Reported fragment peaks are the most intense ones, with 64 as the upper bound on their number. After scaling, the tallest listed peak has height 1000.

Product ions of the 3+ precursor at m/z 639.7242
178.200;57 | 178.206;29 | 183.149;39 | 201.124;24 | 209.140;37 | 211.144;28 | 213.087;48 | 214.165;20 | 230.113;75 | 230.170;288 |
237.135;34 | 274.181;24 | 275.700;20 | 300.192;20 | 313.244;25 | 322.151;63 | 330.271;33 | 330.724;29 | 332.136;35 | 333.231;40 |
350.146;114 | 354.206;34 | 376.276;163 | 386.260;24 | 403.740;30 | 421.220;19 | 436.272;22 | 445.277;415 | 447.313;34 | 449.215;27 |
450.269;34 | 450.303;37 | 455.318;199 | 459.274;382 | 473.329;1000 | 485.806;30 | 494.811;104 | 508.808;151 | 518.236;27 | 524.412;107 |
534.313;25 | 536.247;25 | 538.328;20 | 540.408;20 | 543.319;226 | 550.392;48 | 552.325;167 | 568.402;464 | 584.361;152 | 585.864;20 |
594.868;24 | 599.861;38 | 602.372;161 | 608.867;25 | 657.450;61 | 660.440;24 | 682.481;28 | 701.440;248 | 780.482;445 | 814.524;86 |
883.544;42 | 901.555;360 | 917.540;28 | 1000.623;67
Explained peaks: y(2) at 473.329 | b(3) at 568.402 | b(5) at 780.482 | b(6)++ at 459.274 | y(6) at 901.555 | intact tag at 230.170 | y(4) at 701.440 | b(8)-H2O++ at 543.319 | b(2) at 455.318 | b(8)++ at 552.325 | y(1) at 376.276 | y(3) at 602.372 | y(3)-H2O at 584.361 | b(7)++ at 508.808 | PDH internal at 350.146 | y(5) at 814.524 | y(7) at 1000.623 | PD internal at 213.087 | b(3)-H2O at 550.392 | y(6)-H2O at 883.544 | b(4)++ at 333.231 | PL-CO internal at 183.149 | b(9)-H2O++ at 599.861 | HV-CO internal at 209.140 | b(6)-H2O++ at 450.269 | HV internal at 237.135 | a(1) at 330.271 | PL internal at 211.144 | b(6) at 917.540 | PDHV internal at 449.215 | b(9)++ at 608.867 | PDHVS internal at 536.247 | SI internal at 201.124 | b(3)-H2O++ at 275.700 | VSI internal at 300.192 | a(3) at 540.408
Sequence: K[TMT6plex]PLPDHVSIVEPK[TMT6plex] - strong
Modified residues: a TMT 6/10/11-plex tag on K1 and a TMT 6/10/11-plex tag on K13 | Calculated monoisotopic mass: 1916.1501 Da | Precursor error: +0.4 ppm | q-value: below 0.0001 | Organism: Mus musculus | Precursor neutral mass: 1916.151 Da | Order not fixed by the main ion series: K1-P2

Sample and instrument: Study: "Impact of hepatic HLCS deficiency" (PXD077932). The sample originates from Mus musculus. Conditions of this sample: run type: fraction series; material: liver; genotype: Hlcs floxed; time: 24 h fasted; tmt mix: eGFP-injected control and iCre-injected Hlcs liver knockout; fraction: 3. The digesting enzyme was trypsin. How were the spectra acquired? On Orbitrap Fusion Lumos, using HCD.